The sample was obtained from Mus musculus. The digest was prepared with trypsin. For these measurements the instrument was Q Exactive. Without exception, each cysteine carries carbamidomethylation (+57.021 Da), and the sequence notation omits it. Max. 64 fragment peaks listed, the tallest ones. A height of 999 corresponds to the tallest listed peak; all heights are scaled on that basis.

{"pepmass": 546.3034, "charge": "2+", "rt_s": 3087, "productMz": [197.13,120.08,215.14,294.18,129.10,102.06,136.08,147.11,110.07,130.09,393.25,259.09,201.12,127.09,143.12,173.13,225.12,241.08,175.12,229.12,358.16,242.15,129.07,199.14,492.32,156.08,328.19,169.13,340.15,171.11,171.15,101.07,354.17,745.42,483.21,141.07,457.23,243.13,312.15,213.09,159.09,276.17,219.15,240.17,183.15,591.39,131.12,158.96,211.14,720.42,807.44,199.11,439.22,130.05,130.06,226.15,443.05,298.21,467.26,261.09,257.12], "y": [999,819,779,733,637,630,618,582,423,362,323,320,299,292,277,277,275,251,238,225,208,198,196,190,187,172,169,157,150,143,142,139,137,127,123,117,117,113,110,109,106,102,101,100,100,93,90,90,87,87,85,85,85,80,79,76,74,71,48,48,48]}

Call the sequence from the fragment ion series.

The precursor ion (m/z 546.3034, charge 2+) has a neutral mass of 1090.592 Da.

Beginning at water plus a proton (19.018), read the y ions from the C-terminus:
y1 147.11: +128.09 = K
y2 294.18: +147.07 = F
y3 393.25: +99.07 = V
y4 492.32: +99.07 = V
y5 591.39: +99.07 = V
y6 720.42: +129.03 = E
From: last y ion; to: whole peptide (MH+); difference: 371.18 = a gap that this step does not resolve

Together the steps give {371.18}EVVVFK, with each open stretch written as its mass.

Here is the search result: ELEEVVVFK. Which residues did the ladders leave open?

ELE weighs 371.169, for the gap of 371.18.
Its calculated mass is 1090.591 Da, and the precursor gives 1090.592.

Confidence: 0.99
Marked peaks:
147.11	y1
294.18	y2
393.25	y3
492.32	y4
591.39	y5
720.42	y6
243.13	b2
129.10	y1-H2O
130.09	y1-NH3
276.17	y2-H2O
225.12	b2-H2O
354.17	b3-H2O
483.21	b4-H2O
102.06	a1
215.14	a2
298.21	internal VVV
328.19	internal EVV
340.15	internal EEV-H2O
358.16	internal EEV
457.23	internal EEVV
120.08	imm F